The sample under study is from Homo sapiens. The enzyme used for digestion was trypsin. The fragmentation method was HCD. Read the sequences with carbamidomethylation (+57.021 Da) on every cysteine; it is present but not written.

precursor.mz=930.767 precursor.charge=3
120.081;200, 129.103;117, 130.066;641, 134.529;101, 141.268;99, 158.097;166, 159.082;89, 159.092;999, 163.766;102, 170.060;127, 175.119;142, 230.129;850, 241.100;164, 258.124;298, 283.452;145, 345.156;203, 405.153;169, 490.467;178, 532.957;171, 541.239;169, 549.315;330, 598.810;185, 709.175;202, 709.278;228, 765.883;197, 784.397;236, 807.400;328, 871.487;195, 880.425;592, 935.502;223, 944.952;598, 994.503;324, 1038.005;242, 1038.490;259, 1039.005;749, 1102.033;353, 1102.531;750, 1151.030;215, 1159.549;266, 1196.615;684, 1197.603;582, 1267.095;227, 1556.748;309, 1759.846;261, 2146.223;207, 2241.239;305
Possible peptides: {"WASENGASVEGFEMVNFKEEGFGLR": "90%"}
Molecular formula: C124H180N32O40S | Backbone bonds with an ion: 11 of 24 | From protein: Actin-histidine N-methyltransferase (SETD3, Q86TU7) | Position in protein: 85-109 | Species: Homo sapiens | Neutral mass: 2789.279 Da
What each peak is:
  175.12 y(1)
  549.32 y(5)
  807.40 y(7)
  935.50 y(8)
  1196.62 y(10)
  598.81 y(10)++
  1759.85 y(15)
  880.43 y(15)++
  944.95 y(16)++
  1038.01 y(18)++
  1102.03 y(20)++
  1267.10 y(23)++
  258.12 b(2)
  345.16 b(3)
  230.13 a(2)
  120.08 F immonium
  159.09 W immonium
  1102.53 y(20)++ isotope